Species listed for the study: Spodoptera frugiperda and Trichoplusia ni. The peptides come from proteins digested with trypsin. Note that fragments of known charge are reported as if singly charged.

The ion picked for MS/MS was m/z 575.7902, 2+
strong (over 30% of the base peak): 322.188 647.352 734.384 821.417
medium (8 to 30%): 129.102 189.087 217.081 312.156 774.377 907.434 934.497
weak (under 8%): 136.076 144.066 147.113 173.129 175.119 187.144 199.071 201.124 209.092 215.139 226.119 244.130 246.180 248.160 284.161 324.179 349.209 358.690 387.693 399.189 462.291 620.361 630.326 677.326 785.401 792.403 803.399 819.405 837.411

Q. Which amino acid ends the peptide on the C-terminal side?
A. Arginine, symbol R.

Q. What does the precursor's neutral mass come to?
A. Taking the proton mass 1.00728 off the m/z and then multiplying by 2 gives 1149.566 Da.

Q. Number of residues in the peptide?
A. Number of residues: 10.

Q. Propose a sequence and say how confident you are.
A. DTISSPLDFR (0.99)

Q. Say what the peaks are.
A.
173.129  IS-CO internal
175.119  y1
187.144  TI-CO internal
189.087  a2
199.071  b2-H2O
201.124  IS internal
215.139  TI internal
217.081  b2
312.156  b3-H2O
322.188  y2
324.179  y5²⁺
358.690  y6-H2O²⁺
399.189  b4-H2O
630.326  y5-NH3
647.352  y5
734.384  y6
803.399  y7-H2O
821.417  y7
934.497  y8